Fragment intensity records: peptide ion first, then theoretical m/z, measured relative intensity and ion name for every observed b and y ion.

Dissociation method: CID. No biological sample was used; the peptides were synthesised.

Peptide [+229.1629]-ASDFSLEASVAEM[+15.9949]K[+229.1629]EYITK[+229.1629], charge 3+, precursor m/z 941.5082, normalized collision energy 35
mz:376.276 int:60 [y1]
mz:477.323 int:60 [y2]
mz:503.266 int:60 [b3]
mz:693.907 int:20 [y7(2+)]
mz:737.367 int:80 [b5]
mz:753.471 int:40 [y4]
mz:850.451 int:60 [b6]
mz:882.513 int:40 [y5]
mz:886.997 int:20 [y11(2+)]
mz:922.516 int:60 [y12(2+)]
mz:979.493 int:40 [b7]
mz:1035.527 int:20 [b15(2+)]
mz:1050.531 int:20 [b8]
mz:1087.095 int:20 [y15(2+)]
mz:1160.629 int:100 [y16(2+)]
mz:1173.601 int:40 [b17(2+)]
mz:1261.659 int:20 [y18(2+)]
mz:1436.711 int:20 [b12]

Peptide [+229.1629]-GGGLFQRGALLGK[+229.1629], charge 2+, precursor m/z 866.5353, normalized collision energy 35
mz:287.192 int:4 [b1]
mz:344.213 int:5 [b2]
mz:376.276 int:21 [y1]
mz:401.235 int:9 [b3]
mz:433.297 int:41 [y2]
mz:472.316 int:2 [y7(2+)]
mz:473.277 int:4 [b7(2+)]
mz:501.788 int:1 [b8(2+)]
mz:514.319 int:16 [b4]
mz:536.345 int:1 [y8(2+)]
mz:537.306 int:6 [b9(2+)]
mz:546.381 int:29 [y3]
mz:593.848 int:12 [b10(2+)]
mz:609.880 int:3 [y9(2+)]
mz:650.390 int:12 [b11(2+)]
mz:659.465 int:21 [y4]
mz:661.387 int:19 [b5]
mz:666.422 int:4 [y10(2+)]
mz:678.901 int:16 [b12(2+)]
mz:694.932 int:6 [y11(2+)]
mz:723.443 int:13 [y12(2+)]
mz:730.502 int:10 [y5]
mz:787.524 int:100 [y6]
mz:789.446 int:51 [b6]
mz:943.625 int:10 [y7]
mz:945.547 int:25 [b7]
mz:1002.568 int:4 [b8]
mz:1071.684 int:5 [y8]
mz:1073.605 int:10 [b9]
mz:1186.689 int:20 [b10]
mz:1218.752 int:11 [y9]
mz:1299.773 int:32 [b11]
mz:1331.836 int:5 [y10]
mz:1356.795 int:17 [b12]
mz:1388.858 int:5 [y11]
mz:1445.879 int:4 [y12]

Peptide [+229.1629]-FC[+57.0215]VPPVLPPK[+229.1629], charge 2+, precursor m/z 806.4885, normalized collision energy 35
mz:376.276 int:36 [y1]
mz:377.239 int:10 [b1]
mz:473.328 int:9 [y2]
mz:488.823 int:8 [y7(2+)]
mz:537.269 int:44 [b2]
mz:538.357 int:7 [y8(2+)]
mz:570.381 int:90 [y3]
mz:636.338 int:85 [b3]
mz:683.465 int:16 [y4]
mz:733.390 int:4 [b4]
mz:782.534 int:2 [y5]
mz:879.586 int:7 [y6]
mz:929.512 int:20 [b6]
mz:976.639 int:100 [y7]
mz:1042.596 int:60 [b7]
mz:1075.708 int:4 [y8]
mz:1235.738 int:3 [y9]
mz:1236.701 int:1 [b9]

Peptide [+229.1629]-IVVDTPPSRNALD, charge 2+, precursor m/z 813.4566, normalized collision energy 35
mz:343.254 int:16 [b1]
mz:386.701 int:2 [y7(2+)]
mz:442.323 int:13 [b2]
mz:541.391 int:10 [b3]
mz:543.265 int:1 [y10(2+)]
mz:588.310 int:2 [y5]
mz:597.856 int:6 [b9(2+)]
mz:642.333 int:22 [y12(2+)]
mz:654.877 int:15 [b10(2+)]
mz:656.418 int:100 [b4]
mz:675.342 int:4 [y6]
mz:690.396 int:26 [b11(2+)]
mz:746.938 int:86 [b12(2+)]
mz:757.466 int:29 [b5]
mz:772.395 int:8 [y7]
mz:854.518 int:2 [b6]
mz:869.448 int:19 [y8]
mz:951.571 int:1 [b7]
mz:970.495 int:69 [y9]
mz:1038.603 int:2 [b8]
mz:1085.522 int:9 [y10]
mz:1184.591 int:10 [y11]
mz:1283.659 int:9 [y12]
mz:1379.784 int:1 [b11]

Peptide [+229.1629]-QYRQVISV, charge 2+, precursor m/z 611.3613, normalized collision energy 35
mz:205.118 int:6 [y2]
mz:318.202 int:3 [y3]
mz:358.229 int:11 [b1]
mz:403.230 int:20 [b4(2+)]
mz:417.271 int:1 [y4]
mz:432.751 int:2 [y7(2+)]
mz:452.764 int:57 [b5(2+)]
mz:509.306 int:100 [b6(2+)]
mz:521.292 int:6 [b2]
mz:545.329 int:5 [y5]
mz:552.822 int:64 [b7(2+)]
mz:677.393 int:7 [b3]
mz:701.430 int:5 [y6]
mz:805.452 int:2 [b4]
mz:864.494 int:15 [y7]
mz:904.520 int:13 [b5]
mz:1017.604 int:13 [b6]
mz:1104.636 int:1 [b7]

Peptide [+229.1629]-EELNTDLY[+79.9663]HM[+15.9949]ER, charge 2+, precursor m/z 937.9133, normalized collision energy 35
mz:304.162 int:3 [y2]
mz:359.213 int:25 [b1]
mz:451.197 int:3 [y3]
mz:488.255 int:41 [b2]
mz:530.202 int:3 [y7(2+)]
mz:580.726 int:2 [y8(2+)]
mz:588.256 int:13 [y4]
mz:601.339 int:27 [b3]
mz:712.818 int:4 [b9(2+)]
mz:715.382 int:31 [b4]
mz:758.811 int:2 [y11(2+)]
mz:786.336 int:4 [b10(2+)]
mz:816.430 int:20 [b5]
mz:831.286 int:14 [y5]
mz:850.857 int:9 [b11(2+)]
mz:931.457 int:20 [b6]
mz:944.370 int:100 [y6]
mz:1044.541 int:20 [b7]
mz:1059.396 int:11 [y7]
mz:1160.444 int:14 [y8]
mz:1274.487 int:13 [y9]
mz:1287.571 int:15 [b8]
mz:1387.571 int:15 [y10]
mz:1424.630 int:8 [b9]
mz:1516.614 int:5 [y11]
mz:1571.665 int:1 [b10]
mz:1700.708 int:11 [b11]

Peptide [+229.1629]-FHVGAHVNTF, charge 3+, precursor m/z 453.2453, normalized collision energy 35
mz:166.086 int:33 [y1]
mz:257.652 int:25 [b2(2+)]
mz:267.134 int:30 [y2]
mz:307.187 int:39 [b3(2+)]
mz:335.697 int:11 [b4(2+)]
mz:344.674 int:2 [y6(2+)]
mz:371.216 int:7 [b5(2+)]
mz:373.185 int:5 [y7(2+)]
mz:377.239 int:7 [b1]
mz:381.177 int:12 [y3]
mz:422.719 int:16 [y8(2+)]
mz:439.745 int:58 [b6(2+)]
mz:480.245 int:4 [y4]
mz:489.280 int:39 [b7(2+)]
mz:514.298 int:84 [b2]
mz:546.301 int:100 [b8(2+)]
mz:596.825 int:82 [b9(2+)]
mz:613.366 int:2 [b3]
mz:670.387 int:2 [b4]
mz:741.424 int:5 [b5]
mz:745.363 int:21 [y7]
mz:844.431 int:4 [y8]

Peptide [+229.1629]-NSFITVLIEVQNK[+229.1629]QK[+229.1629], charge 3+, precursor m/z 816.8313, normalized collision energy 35
mz:344.213 int:100 [b1]
mz:376.276 int:88 [y1]
mz:431.245 int:30 [b2]
mz:488.321 int:21 [y4(2+)]
mz:504.334 int:30 [y2]
mz:552.351 int:18 [y5(2+)]
mz:578.314 int:42 [b3]
mz:601.885 int:52 [y6(2+)]
mz:666.406 int:27 [y7(2+)]
mz:691.398 int:45 [b4]
mz:722.948 int:39 [y8(2+)]
mz:779.490 int:64 [y9(2+)]
mz:792.445 int:67 [b5]
mz:829.024 int:15 [y10(2+)]
mz:861.592 int:30 [y3]
mz:879.548 int:45 [y11(2+)]
mz:891.514 int:64 [b6]
mz:936.090 int:33 [y12(2+)]
mz:973.080 int:39 [b13(2+)]
mz:975.635 int:48 [y4]
mz:1004.598 int:67 [b7]
mz:1009.624 int:15 [y13(2+)]
mz:1037.109 int:48 [b14(2+)]
mz:1053.140 int:36 [y14(2+)]
mz:1103.694 int:91 [y5]
mz:1117.682 int:24 [b8]
mz:1202.762 int:21 [y6]
mz:1246.724 int:27 [b9]
mz:1331.805 int:24 [y7]
mz:1345.793 int:9 [b10]
mz:1444.889 int:12 [y8]
mz:1473.851 int:12 [b11]
mz:1557.973 int:3 [y9]
mz:1587.894 int:3 [b12]